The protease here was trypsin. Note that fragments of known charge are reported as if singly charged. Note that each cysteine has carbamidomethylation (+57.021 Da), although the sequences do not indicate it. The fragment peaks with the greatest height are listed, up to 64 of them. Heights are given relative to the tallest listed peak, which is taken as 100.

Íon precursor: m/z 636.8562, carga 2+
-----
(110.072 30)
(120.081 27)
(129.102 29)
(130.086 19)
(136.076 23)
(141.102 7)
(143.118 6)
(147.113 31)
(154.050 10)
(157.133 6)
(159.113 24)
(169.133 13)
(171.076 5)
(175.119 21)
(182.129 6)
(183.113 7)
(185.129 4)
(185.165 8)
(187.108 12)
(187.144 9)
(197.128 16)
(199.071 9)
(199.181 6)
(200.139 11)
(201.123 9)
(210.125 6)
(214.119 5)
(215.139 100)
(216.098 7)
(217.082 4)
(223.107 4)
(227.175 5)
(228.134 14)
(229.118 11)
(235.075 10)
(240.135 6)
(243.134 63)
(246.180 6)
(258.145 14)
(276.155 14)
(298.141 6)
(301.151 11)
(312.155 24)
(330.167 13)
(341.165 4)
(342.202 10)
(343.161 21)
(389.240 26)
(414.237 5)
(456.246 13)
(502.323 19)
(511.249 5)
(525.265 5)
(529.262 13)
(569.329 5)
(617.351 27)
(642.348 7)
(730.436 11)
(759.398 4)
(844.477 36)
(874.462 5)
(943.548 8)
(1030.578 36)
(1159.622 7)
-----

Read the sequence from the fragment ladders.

Precursor record: m/z 636.8562 | charge 2+ | neutral mass 1271.698 Da.

y-ion series, C-terminus onward, starting at 19.018 (water plus a proton):
y1 147.113: +128.095 = K
y2 276.155: +129.042 = E
y3 389.240: +113.085 = L/I
y4 502.323: +113.083 = L/I
y5 617.351: +115.028 = D
y6 730.436: +113.085 = L/I
y7 844.477: +114.041 = N
y8 943.548: +99.071 = V
y9 1030.578: +87.030 = S
y10 1159.622: +129.044 = E
How far from the last y ion to MH+? 113.08 = L/I

b ions, from the N-terminus, starting at a proton (1.007):
b2 243.134: +242.127 = a gap that fits E + L/I, or K + N (order open)
b3 330.167: +87.033 = S

For the matched peptide, LESVNIDILEK, the calculated mass is 1271.697 Da. Telling L from I takes more than these masses.

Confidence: almost certain, 99%
Fragment matches:
- 129.102: y1-H2O
- 130.086: y1-NH3
- 147.113: y1
- 159.113: internal SV-CO
- 187.108: internal SV
- 199.071: internal ES-H2O
- 199.181: internal IL-CO
- 200.139: internal NI-CO
- 201.123: internal ID-CO
- 214.119: internal VN
- 215.139: a2
- 217.082: internal ES
- 227.175: internal IL
- 228.134: internal NI
- 229.118: internal ID
- 243.134: b2
- 258.145: y2-H2O
- 276.155: y2
- 301.151: internal SVN
- 312.155: b3-H2O
- 330.167: b3
- 342.202: internal IDI
- 343.161: internal NID
- 389.240: y3
- 414.237: internal SVNI
- 456.246: internal NIDI
- 502.323: y4
- 525.265: b5-H2O
- 617.351: y5
- 730.436: y6
- 844.477: y7
- 943.548: y8
- 1030.578: y9
- 1159.622: y10